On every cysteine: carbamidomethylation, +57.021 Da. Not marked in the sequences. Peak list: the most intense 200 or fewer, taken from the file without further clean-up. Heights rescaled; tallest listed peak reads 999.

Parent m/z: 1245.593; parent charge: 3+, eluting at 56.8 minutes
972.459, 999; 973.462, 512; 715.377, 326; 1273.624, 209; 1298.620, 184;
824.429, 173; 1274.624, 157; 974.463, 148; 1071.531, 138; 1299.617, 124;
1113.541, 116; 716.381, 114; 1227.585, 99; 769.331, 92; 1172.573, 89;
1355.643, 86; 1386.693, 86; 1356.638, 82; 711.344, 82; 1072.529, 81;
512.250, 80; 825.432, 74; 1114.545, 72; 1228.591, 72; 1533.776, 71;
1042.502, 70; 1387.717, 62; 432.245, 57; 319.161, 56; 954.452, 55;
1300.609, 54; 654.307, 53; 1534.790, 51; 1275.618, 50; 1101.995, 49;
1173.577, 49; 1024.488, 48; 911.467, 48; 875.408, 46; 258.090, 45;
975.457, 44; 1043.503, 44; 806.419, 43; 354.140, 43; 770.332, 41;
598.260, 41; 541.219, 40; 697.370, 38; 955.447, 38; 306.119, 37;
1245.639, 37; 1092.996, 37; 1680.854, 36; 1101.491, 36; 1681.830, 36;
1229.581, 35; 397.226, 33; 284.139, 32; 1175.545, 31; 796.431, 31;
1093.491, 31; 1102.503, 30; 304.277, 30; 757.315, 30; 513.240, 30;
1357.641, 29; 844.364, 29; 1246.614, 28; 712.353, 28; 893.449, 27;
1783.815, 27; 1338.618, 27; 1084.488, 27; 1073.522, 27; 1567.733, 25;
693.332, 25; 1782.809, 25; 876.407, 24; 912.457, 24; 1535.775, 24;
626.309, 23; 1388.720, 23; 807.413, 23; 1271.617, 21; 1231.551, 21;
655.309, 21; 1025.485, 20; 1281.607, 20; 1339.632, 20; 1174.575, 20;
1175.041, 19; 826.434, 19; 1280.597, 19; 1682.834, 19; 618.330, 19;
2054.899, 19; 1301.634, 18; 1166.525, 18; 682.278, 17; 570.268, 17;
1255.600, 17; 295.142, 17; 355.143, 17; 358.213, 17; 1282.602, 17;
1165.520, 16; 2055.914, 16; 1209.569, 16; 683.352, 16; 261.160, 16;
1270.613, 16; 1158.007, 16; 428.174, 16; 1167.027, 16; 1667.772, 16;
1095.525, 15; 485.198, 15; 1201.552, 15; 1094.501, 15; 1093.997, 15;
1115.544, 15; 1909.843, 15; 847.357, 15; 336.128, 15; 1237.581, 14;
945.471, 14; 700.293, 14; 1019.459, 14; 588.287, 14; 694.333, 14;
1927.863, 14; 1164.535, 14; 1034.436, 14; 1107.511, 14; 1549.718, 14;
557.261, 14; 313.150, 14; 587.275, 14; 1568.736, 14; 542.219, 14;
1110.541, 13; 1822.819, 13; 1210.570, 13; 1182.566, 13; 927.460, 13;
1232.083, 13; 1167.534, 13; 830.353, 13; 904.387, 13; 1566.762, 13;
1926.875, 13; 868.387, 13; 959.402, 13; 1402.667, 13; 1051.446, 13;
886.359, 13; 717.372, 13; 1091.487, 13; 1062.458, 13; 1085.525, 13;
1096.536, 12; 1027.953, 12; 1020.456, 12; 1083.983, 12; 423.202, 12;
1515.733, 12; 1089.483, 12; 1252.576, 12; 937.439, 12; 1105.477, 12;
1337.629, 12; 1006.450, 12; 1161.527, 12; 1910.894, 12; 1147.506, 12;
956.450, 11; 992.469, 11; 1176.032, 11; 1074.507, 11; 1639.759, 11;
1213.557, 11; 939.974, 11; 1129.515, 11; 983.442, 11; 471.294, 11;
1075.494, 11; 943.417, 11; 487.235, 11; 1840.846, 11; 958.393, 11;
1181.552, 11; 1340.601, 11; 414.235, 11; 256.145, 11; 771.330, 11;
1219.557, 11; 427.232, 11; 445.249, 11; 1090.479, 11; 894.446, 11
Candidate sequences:
1. HSEPFLLSMANAGPNTN[+0.9840]GSQFFITTVPCPWLDGK, 80%
2. HSEPFLLSMANAGPN[+0.9840]TNGSQFFITTVPCPWLDGK, 15%
Same sequence; the site is what is uncertain.
From protein: peptidylprolyl isomerase (TGGT1_205700, A0A125YTE9) | Residues: 275-308 | Taxon: Toxoplasma gondii
Ion assignments (first sequence): y8 972.459, y8 M+1 973.462, y6 715.377, y11 1273.624, b12 1298.620, b7 824.429, y11 M+1 1274.624, y8 M+2 974.463, y9 1071.531, b12 M+1 1299.617, b10 1113.541, y6 M+1 716.381, b11 1227.585, internal PCPWLD 769.331, y10 1172.573, b13 1355.643, y12 1386.693, b13 M+1 1356.638, b6 711.344, y9 M+1 1072.529, internal PWLD 512.250, b7 M+1 825.432, b10 M+1 1114.545, b11 M+1 1228.591, y13 1533.776, b9 1042.502, y4 432.245, y3 319.161, y8-H2O 954.452, internal PCPWL 654.307, y13 M+1 1534.790, y11 M+2 1275.618, b21++ M+1 1101.995, y10 M+1 1173.577, b9-H2O 1024.488, b8 911.467, y7 875.408, internal PC 258.090, b9 M+1 1043.503, b7-H2O 806.419, b3 354.140, internal PCPWLD M+1 770.332, b5 598.260, internal PCPW 541.219, y6-H2O 697.370, b21-NH3++ 1092.996, y14 1680.854, b21++ 1101.491, internal PWL 397.226, internal PW 284.139, b22++ M+1 1175.545, a7 796.431, b21-NH3++ M+1 1093.491, b21++ M+2 1102.503, b13 M+2 1357.641, b6 M+1 712.353, b8-H2O 893.449, b17 M+1 1783.815, b13-NH3 1338.618, b6-H2O 693.332, b17 1782.809, y7 M+1 876.407, internal PCPWL M+1 655.309, b9-H2O M+1 1025.485, b12-NH3 1281.607, b13-NH3 M+1 1339.632, y10 M+2 1174.575, b22++ 1175.041, b7 M+2 826.434, b12-H2O 1280.597, y5 618.330, b20 2054.899, b22-NH3++ 1166.525, a5 570.268, y11-H2O 1255.600, internal FF 295.142, internal PCP 355.143, internal PFL 358.213, b12-NH3 M+1 1282.602, b20 M+1 2055.914, b11-H2O 1209.569, a6 683.352, internal FL 261.160, internal PNTN[+0.9840] 428.174, b22-NH3++ M+1 1167.027, b16 1667.772, b10-H2O 1095.525, internal PNTN[+0.9840]G 485.198, b21-NH3++ M+3 1094.501, b21-NH3++ M+2 1093.997, b10 M+2 1115.544, b19-NH3 1909.843, b3-H2O 336.128, b20-NH3++ 1019.459, b6-H2O M+1 694.333, b19 M+1 1927.863, b15-NH3 1549.718, internal PNT 313.150, internal PCPW M+1 542.219, b18-NH3 1822.819, b11-H2O M+1 1210.570, b22-NH3++ M+2 1167.534, b19 1926.875, b10-H2O M+1 1096.536, b20++ 1027.953, internal QFF 423.202, b13-H2O 1337.629, internal PFLL 471.294, y21-H2O++ 1181.552, y4-H2O 414.235, internal PW-CO 256.145, internal PCPWLD M+2 771.330, internal LLSM 445.249, b8-H2O M+1 894.446

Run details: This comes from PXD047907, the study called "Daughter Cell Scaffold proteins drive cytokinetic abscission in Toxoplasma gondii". The sample material stems from Toxoplasma gondii GT1. The sample: material: tachyzoites. Protease used: trypsin. The data come from Q Exactive.